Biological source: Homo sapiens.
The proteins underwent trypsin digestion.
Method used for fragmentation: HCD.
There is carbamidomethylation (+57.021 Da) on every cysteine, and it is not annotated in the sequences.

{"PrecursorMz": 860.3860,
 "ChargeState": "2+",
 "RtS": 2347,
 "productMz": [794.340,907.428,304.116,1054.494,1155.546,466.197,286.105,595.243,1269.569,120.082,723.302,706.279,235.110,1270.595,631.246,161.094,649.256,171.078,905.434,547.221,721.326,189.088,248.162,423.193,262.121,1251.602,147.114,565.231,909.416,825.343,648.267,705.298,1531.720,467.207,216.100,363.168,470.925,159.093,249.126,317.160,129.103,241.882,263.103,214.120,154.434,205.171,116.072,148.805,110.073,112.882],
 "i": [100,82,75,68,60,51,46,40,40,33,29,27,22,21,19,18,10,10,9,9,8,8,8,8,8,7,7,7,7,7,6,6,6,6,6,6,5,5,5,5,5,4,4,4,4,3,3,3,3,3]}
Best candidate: TSDFNTFLAQ[+0.9840]EGCTK
Confidence: 0.99
Calculated mass: 1718.7458 Da
Protein's organism: Homo sapiens
Order taken from the database: T1-S2, F4-N5, Q10-C13
Explained peaks: 120.08 Imm-F | 129.10 y1-H2O | 147.11 y1 | 161.09 a2 | 171.08 b2-H2O | 189.09 b2 | 216.10 int. NT | 235.11 int. DF-CO | 248.16 y2 | 249.13 int. TF | 262.12 int. FN | 263.10 int. DF | 286.11 b3-H2O | 304.12 b3 | 363.17 int. FNT | 547.22 b5-H2O | 565.23 b5 | 648.27 b6-H2O | 649.26 b6-NH3 | 705.30 y6-H2O | 706.28 y6-NH3 | 723.30 y6 | 794.34 y7 | 907.43 y8 | 1054.49 y9 | 1155.55 y10